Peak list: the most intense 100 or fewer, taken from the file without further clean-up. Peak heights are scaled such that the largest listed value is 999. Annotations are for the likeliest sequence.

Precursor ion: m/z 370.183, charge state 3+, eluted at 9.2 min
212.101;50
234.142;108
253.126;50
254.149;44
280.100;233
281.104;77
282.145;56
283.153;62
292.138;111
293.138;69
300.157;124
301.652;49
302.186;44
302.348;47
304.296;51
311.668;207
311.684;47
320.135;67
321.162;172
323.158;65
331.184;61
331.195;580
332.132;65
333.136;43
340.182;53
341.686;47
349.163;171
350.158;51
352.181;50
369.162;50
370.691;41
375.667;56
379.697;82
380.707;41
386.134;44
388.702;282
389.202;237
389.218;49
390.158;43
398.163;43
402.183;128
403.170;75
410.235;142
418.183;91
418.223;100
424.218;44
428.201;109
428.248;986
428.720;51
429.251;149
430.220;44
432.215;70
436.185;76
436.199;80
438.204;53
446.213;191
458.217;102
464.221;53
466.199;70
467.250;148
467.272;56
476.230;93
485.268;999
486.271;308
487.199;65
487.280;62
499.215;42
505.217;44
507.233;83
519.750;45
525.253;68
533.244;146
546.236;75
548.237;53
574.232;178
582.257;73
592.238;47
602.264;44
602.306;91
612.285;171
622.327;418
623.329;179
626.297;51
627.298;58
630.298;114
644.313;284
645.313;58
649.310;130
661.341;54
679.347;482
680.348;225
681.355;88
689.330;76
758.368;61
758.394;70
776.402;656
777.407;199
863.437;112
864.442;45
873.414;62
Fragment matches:
234.14: y2
282.15: internal PPS
292.14: internal PGH
311.67: y6²⁺
331.20: y3
340.18: y7²⁺
349.16: internal PGHG
379.70: y8-H2O²⁺
388.70: y8²⁺
389.20: y8²⁺ isotope
410.24: y4-H2O
428.25: y4
429.25: y4 isotope
432.22: y9²⁺
438.20: b10²⁺
446.21: internal PGHGP
485.27: y5
486.27: y5 isotope
622.33: y6
623.33: y6 isotope
661.34: y7-H2O
679.35: y7
680.35: y7 isotope
681.36: y7 2nd isotope
758.39: y8-H2O
776.40: y8
777.41: y8 isotope
863.44: y9
864.44: y9 isotope
What it could be:
  ASSSPGHGPPSK | secure, 99%
Modifications: none
Monoisotopic mass: 1107.5309 Da
Intensity explained: 57%
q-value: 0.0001
Organism: Homo sapiens
Precursor neutral mass: 1107.527 Da
Order not shown by the fragments: A1-S3, S11-K12

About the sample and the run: organism=Homo sapiens. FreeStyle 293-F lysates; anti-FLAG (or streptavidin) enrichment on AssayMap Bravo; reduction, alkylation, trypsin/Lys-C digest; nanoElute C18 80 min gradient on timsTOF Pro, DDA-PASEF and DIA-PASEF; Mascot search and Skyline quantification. Conditions of this sample: strain: FreeStyle 293-F; material: cells; treatment: vehicle (DMSO); time: 10 min. Digested with trypsin.